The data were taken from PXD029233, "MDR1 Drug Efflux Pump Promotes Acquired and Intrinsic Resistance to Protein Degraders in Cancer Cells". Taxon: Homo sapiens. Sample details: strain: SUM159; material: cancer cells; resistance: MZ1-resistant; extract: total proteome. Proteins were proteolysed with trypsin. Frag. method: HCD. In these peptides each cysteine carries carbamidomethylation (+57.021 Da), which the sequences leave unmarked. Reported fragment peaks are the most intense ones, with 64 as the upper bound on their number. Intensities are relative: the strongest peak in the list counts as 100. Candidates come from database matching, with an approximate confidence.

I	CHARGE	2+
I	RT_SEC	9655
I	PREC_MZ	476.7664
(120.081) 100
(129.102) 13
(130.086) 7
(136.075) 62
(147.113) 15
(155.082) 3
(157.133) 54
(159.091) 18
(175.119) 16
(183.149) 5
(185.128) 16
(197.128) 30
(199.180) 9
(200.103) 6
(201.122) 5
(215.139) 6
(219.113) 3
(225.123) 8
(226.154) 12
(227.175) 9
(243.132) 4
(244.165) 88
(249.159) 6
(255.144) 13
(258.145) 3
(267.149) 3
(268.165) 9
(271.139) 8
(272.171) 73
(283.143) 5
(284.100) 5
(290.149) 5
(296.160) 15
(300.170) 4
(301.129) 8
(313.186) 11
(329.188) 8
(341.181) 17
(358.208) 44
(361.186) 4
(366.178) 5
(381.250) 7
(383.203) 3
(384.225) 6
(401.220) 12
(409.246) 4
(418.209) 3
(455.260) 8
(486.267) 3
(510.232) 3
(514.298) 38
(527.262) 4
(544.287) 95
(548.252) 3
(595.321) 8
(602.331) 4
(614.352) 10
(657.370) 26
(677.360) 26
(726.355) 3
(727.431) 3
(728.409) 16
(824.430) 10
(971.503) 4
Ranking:
#1 (pyro)-QLALWNPK: very high, 99%
Molecular formula: C46H69N11O11 | Mass error: +0.5 ppm | Matched intensity: 43% | Bonds covered: 6 of 7 | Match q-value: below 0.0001 | Protein: Coronin-1C (CORO1C, Q9ULV4) | Protein positions: 244-251 | Observed mass: 951.518 Da | Order not fixed by the main ion series: Q1-L2
Fragment matches: 147.113: y1, 244.165: y2, 358.208: y3, 544.287: y4, 657.370: y5, 329.188: y5++, 728.409: y6, 225.123: b2, 296.160: b3, 409.246: b4, 595.321: b5, 129.102: y1-H2O, 130.086: y1-NH3, 226.154: y2-H2O, 341.181: y3-NH3, 527.262: y4-NH3, 197.128: a2, 268.165: a3, 381.250: a4, 159.091: immonium W